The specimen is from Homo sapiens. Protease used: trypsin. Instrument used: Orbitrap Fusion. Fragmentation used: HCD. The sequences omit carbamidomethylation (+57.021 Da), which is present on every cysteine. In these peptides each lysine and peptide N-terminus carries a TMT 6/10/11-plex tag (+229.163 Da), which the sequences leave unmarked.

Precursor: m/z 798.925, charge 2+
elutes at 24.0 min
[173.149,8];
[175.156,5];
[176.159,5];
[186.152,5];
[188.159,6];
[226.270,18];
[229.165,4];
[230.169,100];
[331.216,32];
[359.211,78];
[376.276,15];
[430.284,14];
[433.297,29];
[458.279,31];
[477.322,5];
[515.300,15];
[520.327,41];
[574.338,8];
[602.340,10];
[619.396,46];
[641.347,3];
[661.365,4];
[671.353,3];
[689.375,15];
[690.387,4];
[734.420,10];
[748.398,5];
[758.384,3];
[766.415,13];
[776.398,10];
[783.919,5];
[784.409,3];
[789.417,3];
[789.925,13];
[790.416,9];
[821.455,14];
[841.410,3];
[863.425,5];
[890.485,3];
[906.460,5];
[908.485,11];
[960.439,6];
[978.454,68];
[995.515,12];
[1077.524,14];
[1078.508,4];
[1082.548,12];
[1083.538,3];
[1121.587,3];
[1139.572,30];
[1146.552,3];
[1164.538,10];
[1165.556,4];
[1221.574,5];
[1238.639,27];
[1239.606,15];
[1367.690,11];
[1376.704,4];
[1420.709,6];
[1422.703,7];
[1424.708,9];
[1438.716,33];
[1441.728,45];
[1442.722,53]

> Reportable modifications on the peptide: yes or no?
Nope.

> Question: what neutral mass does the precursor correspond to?
Neutral mass: 1595.835 Da; formula: (m/z − 1.00728) × 2.

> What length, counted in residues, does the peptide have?
Number of residues: 12.

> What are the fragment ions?
230.169 = cleaved tag, 331.216 = a1, 359.211 = b1, 376.276 = y1, 430.284 = a2, 433.297 = y2, 458.279 = b2, 515.300 = b3, 520.327 = y3, 574.338 = a4, 602.340 = b4, 619.396 = y4, 671.353 = b5-H2O, 734.420 = y5, 748.398 = a6, 758.384 = b6-H2O, 776.398 = b6, 789.925 = precursor-H2O++, 790.416 = precursor-NH3++, 821.455 = y6, 863.425 = b7, 890.485 = y7-H2O, 908.485 = y7, 960.439 = b8-H2O, 978.454 = b8, 995.515 = y8, 1077.524 = b9, 1082.548 = y9, 1139.572 = y10, 1146.552 = b10-H2O, 1221.574 = b11, 1238.639 = y11

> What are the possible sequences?
EVGSSSSDVSGK
Confidence in the match: confident, 99%
Not ruled out: n/a

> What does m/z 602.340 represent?
m/z: 602.340 | Ion: b4 | Description: the first 4 residues (EVGS), charge 1+

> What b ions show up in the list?
b1, b2, b3, b4, b6, b7, b8, b9 and b11.